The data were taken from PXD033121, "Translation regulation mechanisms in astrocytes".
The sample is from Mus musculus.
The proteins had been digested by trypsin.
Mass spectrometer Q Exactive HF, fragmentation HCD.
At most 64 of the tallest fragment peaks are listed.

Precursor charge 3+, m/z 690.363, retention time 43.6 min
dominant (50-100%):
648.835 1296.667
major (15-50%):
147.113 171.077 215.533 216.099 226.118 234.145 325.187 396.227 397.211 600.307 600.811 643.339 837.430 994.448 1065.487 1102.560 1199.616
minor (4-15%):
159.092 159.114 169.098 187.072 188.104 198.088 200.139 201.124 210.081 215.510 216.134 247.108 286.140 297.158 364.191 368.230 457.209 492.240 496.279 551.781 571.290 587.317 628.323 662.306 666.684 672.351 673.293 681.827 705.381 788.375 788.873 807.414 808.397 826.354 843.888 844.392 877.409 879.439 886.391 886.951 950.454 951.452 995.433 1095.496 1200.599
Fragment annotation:
  147.113 y1
  877.409 y7
  1102.560 y9
  551.781 y9^2
  1199.616 y10
  600.307 y10^2
  1296.667 y11
  648.835 y11^2
  705.381 y12^2
  837.430 y14^2
  666.684 y17^3
  169.098 b2
  297.158 b3
  396.227 b4
  368.230 a4
  325.187 PQV internal
  364.191 VYT internal
  600.811 y10^2 13C
Best candidate: APQVYTIPPPKEQMAK(+27.99)DK (moderate, 80%)